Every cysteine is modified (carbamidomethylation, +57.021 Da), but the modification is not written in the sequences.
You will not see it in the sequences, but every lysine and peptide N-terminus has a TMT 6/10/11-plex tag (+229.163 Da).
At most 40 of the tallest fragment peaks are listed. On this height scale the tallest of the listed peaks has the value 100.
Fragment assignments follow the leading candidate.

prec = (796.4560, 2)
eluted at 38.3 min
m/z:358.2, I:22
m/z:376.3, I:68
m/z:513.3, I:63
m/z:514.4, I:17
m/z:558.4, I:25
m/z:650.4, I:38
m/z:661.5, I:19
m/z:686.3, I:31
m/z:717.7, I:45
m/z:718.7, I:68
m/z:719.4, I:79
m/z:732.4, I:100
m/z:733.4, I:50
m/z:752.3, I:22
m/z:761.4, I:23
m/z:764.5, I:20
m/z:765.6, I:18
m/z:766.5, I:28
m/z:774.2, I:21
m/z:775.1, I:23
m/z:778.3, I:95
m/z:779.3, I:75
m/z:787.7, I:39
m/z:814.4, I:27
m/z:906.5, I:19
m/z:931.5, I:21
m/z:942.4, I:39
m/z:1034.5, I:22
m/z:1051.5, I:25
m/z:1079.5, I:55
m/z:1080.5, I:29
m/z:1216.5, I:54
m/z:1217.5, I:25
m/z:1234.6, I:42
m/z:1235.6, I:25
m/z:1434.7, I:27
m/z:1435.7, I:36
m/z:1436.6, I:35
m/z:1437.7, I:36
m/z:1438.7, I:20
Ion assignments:
376.3	y1+ +K
513.3	y2+ +H
650.4	y3+ +H
778.3	y4+ +Q
906.5	y5+ +Q
1034.5	y6+ +Q
1234.6	y8+ +SL
358.2	b1+ +Q
558.4	b3+ +SL
686.3	b4+ +Q
814.4	b5+ +Q
942.4	b6+ +Q
1079.5	b7+ +H
1216.5	b8+ +H
761.4	y4-NH3+
1051.5	a7+
787.7	parent-H2O++
514.4	y2+ 13C
1080.5	b7+ 13C
1235.6	y8+ 13C
Likeliest peptide: QSLQQQHHK
Confidence: very strong, 99%
Lower-ranked matches: n/a
Formula: C63[13C]8H116N20[15N]2O19
Calculated mass: 1590.8996 Da
Explained intensity: 50%
Backbone bonds with an ion: 7 of 8
Measured neutral mass: 1590.897 Da

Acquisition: Species listed for the study: Homo sapiens and Bos taurus. The sample: strain: HEK293T; material: cells. The digestion used trypsin. Tandem mass spectra were obtained on Orbitrap Fusion Lumos by means of CID fragmentation. Low-resolution MS/MS; allow 0.5 m/z on fragment masses.